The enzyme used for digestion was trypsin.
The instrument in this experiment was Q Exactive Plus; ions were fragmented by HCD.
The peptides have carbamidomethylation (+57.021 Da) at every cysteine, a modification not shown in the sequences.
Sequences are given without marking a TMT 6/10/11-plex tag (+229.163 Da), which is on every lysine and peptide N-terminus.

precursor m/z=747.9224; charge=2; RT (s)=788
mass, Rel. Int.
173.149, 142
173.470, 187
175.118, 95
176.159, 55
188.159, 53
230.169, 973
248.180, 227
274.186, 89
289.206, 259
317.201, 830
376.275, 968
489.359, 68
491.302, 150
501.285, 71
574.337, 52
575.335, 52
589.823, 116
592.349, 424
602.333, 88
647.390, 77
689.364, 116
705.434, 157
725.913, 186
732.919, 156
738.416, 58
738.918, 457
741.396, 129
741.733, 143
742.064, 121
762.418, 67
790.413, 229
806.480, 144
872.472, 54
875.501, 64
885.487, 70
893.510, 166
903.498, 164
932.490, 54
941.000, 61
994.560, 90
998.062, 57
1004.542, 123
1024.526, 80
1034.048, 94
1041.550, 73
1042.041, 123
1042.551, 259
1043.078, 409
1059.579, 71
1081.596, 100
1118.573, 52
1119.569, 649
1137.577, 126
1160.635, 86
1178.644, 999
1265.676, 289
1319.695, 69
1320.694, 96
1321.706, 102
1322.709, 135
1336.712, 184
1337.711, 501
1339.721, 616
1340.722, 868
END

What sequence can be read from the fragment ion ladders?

With a charge of 2+, the precursor at m/z 747.9224 amounts to 1493.830 Da as a neutral molecule.

y ions: C-terminus first, starting mass water plus a proton (19.018):
y1 376.275: +357.257 = K(+229.16)
y2 491.302: +115.027 = D
y3 592.349: +101.047 = T
y4 705.434: +113.085 = L/I
y5 806.480: +101.046 = T
y6 893.510: +87.030 = S
y7 994.560: +101.050 = T
y8 1081.596: +87.036 = S
y9 1178.644: +97.048 = P
Subtract the last y ion from the whole peptide (MH+): 316.19 = S with the terminal +229.16

In the b series, reading runs from the N-terminus and begins at a proton (1.007):
b1 317.201: +316.194 = S with the terminal +229.16
b3 501.285: +184.084 = possibly P + S
b4 602.333: +101.048 = T
b5 689.364: +87.031 = S
b6 790.413: +101.049 = T
b7 903.498: +113.085 = L/I
b8 1004.542: +101.044 = T
b9 1119.569: +115.027 = D
(MH+ - H2O) less the final b ion: 357.26 = K(+229.16)

With a calculated mass of 1493.834 Da, SPSTSTITDK is the matched peptide. Note that the steps do not separate L from I.

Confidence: 0.99
Annotation: 1178.64 y9, 230.17 tag ion, 376.28 y1, 317.20 b1, 1119.57 b9, 738.92 parent-H2O^2+, 592.35 y3, 289.21 a1, 790.41 b6, 893.51 y6, 903.50 b7, 705.43 y4, 491.30 y2, 806.48 y5, 1004.54 b8, 589.82 y9^2+, 689.36 b5, 1081.60 y8, 994.56 y7, 602.33 b4, 1160.64 y9-H2O, 501.29 b3, 885.49 b7-H2O, 762.42 a6, 875.50 y6-H2O, 574.34 y3-H2O